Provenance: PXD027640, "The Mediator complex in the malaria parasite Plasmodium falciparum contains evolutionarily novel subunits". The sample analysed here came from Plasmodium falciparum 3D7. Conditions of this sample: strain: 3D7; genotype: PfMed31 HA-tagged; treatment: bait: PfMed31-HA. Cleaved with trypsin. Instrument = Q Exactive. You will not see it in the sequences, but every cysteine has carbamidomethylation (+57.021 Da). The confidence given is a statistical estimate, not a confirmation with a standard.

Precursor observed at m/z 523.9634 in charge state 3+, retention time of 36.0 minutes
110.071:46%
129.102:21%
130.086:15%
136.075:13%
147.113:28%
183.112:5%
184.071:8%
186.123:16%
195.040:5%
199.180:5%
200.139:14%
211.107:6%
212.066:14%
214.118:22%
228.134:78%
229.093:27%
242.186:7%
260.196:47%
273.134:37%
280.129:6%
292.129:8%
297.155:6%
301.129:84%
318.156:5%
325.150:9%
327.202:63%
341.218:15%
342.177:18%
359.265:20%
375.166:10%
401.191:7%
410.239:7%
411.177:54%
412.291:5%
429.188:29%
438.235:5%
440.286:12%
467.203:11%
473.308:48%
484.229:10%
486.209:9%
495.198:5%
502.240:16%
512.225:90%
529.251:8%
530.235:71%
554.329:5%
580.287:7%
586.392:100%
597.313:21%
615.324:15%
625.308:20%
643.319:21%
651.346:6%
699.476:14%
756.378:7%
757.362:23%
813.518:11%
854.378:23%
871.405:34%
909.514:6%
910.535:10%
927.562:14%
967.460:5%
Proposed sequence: HYQTINNIINVLK (confidence 99%)
Mods: none
Elemental formula: C71H116N20O20
Calculated mass: 1568.8675 Da
Error: +0.6 ppm
Matched intensity: 87%
Backbone bonds with an ion: 11 of 12
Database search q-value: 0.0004
Protein: Mediator of RNA polymerase II transcription subunit 7 (PF3D7_0822100, Q8IB55)
Residues: 171-183
Organism: Plasmodium falciparum
Fragment assignments:
110.071,imm. H
129.102,y1-H2O
130.086,y1-NH3
136.075,imm. Y
147.113,y1
186.123,int NV-CO
200.139,int IN-CO
214.118,int NV
228.134,int IN
229.093,int NN
242.186,y2-H2O
260.196,y2
273.134,a2
292.129,int YQ
301.129,b2
327.202,int INV
341.218,int NII
342.177,int INN
359.265,y3
401.191,a3
411.177,b3-H2O
429.188,b3
440.286,int IINV
473.308,y4
484.229,b8-NH3(2+)
502.240,a4
512.225,b4-H2O
530.235,b4
586.392,y5
615.324,a5
625.308,b5-H2O
643.319,b5
699.476,y6
757.362,b6
813.518,y7
854.378,b7-NH3
871.405,b7
910.535,y8-NH3
927.562,y8
967.460,b8-NH3